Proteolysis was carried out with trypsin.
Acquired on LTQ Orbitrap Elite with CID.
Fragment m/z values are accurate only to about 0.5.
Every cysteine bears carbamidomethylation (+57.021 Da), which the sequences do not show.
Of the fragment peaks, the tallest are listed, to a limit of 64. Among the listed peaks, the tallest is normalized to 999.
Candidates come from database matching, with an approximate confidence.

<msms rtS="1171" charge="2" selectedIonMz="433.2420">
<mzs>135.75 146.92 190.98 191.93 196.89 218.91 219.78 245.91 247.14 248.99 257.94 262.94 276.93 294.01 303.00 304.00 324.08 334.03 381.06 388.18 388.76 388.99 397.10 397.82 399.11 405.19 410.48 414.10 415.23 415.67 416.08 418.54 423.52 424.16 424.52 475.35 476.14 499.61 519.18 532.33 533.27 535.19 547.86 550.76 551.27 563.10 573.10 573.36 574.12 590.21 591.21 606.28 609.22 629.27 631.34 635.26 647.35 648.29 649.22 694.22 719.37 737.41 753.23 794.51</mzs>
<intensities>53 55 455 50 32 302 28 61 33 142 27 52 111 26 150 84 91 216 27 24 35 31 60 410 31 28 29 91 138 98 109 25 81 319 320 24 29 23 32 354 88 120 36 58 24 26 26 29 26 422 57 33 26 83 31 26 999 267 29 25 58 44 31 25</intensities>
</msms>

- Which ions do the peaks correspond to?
  y1+ +K at 146.92, y3+ +LK at 388.18, y4+ +S at 475.35, y5+ +G at 532.33, y6+ +D at 647.35, y6++ at 324.08, y7+ +F at 794.51, y7++ at 397.82, b2+ +AF at 218.91, b3+ +D at 334.03, b7+ at 719.37, y6-H2O+ at 629.27, a2+ at 190.98, precursor-H2O++ at 424.52, y5+ iso1 at 533.27, y6+ iso1 at 648.29

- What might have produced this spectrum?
  AFDGSLKK (high, 99%)

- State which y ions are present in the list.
  y1, y3, y4, y5, y6 and y7.

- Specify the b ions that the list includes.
  b2, b3 and b7.